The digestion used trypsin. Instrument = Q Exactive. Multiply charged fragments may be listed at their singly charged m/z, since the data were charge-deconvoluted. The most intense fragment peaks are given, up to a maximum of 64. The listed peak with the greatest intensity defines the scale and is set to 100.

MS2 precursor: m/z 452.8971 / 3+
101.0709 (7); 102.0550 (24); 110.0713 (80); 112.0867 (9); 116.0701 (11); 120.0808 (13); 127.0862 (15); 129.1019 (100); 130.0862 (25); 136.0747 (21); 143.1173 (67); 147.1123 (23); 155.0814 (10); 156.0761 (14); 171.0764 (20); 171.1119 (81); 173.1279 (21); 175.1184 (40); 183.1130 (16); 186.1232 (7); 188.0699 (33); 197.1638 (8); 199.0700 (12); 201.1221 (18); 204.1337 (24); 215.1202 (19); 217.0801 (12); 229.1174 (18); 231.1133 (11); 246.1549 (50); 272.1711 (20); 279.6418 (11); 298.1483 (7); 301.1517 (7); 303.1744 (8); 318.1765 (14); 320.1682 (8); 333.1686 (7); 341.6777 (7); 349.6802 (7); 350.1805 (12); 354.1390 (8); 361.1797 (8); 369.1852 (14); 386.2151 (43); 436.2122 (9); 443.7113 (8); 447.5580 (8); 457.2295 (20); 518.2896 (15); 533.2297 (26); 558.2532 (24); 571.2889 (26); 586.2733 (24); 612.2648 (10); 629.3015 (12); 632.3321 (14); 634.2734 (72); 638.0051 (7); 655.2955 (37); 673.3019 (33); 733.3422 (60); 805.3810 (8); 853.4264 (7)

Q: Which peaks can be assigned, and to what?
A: 101.0709 is imm Q; 102.0550 is imm E; 110.0713 is imm H; 112.0867 is imm R-NH3; 136.0747 is imm Y; 175.1184 is y1; 229.1174 is b3(2+); 320.1682 is b2; 354.1390 is HES internal; 369.1852 is y3-NH3; 386.2151 is y3; 457.2295 is b3; 571.2889 is y5; 586.2733 is b4; 655.2955 is b5-H2O; 673.3019 is b5

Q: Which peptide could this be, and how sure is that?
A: RYHESLGQPNR
Match probability: 99%